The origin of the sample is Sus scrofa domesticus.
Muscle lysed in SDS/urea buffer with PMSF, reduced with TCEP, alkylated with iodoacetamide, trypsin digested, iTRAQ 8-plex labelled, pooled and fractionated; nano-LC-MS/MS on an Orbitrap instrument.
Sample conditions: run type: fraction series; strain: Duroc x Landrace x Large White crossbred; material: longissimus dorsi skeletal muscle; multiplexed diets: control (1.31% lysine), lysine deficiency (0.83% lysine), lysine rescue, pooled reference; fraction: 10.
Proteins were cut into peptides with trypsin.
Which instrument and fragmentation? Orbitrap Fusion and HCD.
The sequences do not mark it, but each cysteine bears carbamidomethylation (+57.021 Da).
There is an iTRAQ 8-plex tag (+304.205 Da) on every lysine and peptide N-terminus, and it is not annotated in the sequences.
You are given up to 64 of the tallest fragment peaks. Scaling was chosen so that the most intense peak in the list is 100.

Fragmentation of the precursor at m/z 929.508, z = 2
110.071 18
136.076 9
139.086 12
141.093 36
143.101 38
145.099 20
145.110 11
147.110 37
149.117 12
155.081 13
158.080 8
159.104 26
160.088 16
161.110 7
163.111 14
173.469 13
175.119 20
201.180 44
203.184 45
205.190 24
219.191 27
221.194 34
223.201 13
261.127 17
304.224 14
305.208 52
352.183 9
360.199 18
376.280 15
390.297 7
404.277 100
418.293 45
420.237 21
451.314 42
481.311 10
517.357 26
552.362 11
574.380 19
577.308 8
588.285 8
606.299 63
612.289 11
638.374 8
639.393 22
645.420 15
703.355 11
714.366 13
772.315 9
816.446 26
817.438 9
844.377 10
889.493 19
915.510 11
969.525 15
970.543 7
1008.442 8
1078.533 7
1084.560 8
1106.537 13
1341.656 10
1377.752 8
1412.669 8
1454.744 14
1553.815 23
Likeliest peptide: VLGAEDGCISTK
Assignment confidence: very high, 99%
Mods: only the fixed ones
Formula: C65[13C]14H136N20[15N]2O26S
Calculated mass: 1857.0127 Da
Share of listed intensity explained: 30%
Backbone bonds with an ion: 10 of 11
Source protein: Troponin C, slow skeletal and cardiac muscles (TNNC1, P63317)
Species: Sus scrofa
Measured neutral mass: 1857.001 Da
Cleavage: one end was not made by the enzyme
Stretches of unproven order: G7-C8
Peak labels:
y(1)+: 451.31
y(2)+: 552.36
y(3)+: 639.39
y(6)+: 969.53
y(7)+: 1084.56
y(10)+: 1341.66
y(11)+: 1454.74
b(1)+: 404.28
b(2)+: 517.36
b(3)+: 574.38
b(4)+: 645.42
b(6)+: 889.49
b(8)+: 1106.54
a(1)+: 376.28
tag ion: 305.21